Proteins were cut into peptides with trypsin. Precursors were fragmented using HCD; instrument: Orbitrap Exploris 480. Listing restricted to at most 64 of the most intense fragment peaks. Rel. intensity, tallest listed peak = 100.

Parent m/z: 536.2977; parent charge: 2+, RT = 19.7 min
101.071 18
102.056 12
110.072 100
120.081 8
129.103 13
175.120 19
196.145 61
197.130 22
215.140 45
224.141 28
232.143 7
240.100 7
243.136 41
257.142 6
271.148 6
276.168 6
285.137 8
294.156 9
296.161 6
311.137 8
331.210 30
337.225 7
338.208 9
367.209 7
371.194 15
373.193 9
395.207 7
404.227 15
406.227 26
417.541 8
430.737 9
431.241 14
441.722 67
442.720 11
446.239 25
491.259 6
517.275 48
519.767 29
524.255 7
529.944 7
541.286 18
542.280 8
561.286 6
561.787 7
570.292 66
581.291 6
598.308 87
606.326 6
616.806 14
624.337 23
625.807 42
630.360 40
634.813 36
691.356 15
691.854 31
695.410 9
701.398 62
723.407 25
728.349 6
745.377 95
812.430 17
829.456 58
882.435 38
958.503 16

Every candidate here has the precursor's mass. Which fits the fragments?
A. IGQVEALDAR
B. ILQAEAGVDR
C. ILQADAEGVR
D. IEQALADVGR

Candidate D: IEQALADVGR. Series b and y, matched ions: 3 for A, 4 for B, 3 for C and 11 for D.

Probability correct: 0.99
Peaks accounted for: 701.398 [y7] | 829.456 [y8] | 517.275 [y5] | 215.140 [a2] | 243.136 [b2] | 630.360 [y6] | 331.210 [y3] | 406.227 [y8-H2O^2+] | 446.239 [y4] | 175.120 [y1] | 101.071 [imm(Q)] | 812.430 [y8-NH3] | 958.503 [y9] | 371.194 [b3] | 102.056 [imm(E)] | 232.143 [y2]